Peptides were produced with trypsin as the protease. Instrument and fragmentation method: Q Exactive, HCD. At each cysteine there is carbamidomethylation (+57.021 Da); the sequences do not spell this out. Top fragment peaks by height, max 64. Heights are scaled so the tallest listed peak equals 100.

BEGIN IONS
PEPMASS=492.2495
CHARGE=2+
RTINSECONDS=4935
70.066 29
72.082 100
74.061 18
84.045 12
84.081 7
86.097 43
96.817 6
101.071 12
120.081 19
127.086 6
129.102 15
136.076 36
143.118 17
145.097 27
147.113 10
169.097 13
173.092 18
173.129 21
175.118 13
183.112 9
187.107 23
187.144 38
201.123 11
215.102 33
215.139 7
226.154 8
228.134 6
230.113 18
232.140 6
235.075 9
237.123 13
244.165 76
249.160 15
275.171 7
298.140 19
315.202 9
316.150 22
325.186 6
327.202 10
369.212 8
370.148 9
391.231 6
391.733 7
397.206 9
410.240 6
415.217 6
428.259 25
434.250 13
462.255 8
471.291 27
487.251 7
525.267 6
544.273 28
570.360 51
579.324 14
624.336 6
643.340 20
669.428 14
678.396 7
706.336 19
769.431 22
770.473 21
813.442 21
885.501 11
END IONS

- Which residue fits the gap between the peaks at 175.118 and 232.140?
  The interval measures 57.022 and matches glycine (G), residue mass 57.021.

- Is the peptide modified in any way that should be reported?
  Yes. To report: oxidation on M1.

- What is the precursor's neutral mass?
  The m/z less the proton mass (1.00728), all multiplied by 2, is 982.484 Da.

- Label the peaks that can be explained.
  72.082	imm(V)
86.097	imm(L/I)
136.076	imm(Y)
175.118	y1
232.140	y2
235.075	b2
579.324	y5
678.396	y6

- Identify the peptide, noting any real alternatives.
  M(ox)SAVYALGR 90%
Further peaks fit a co-eluting peptide: VDTVVGAVPK, charge 2, m/z 492.79; its peaks: y1 147.113, b2 215.102, y2 244.165, b3 316.150, b4 415.217, y5 471.291, y6 570.360, y7 669.428, y8 770.473, y9 885.501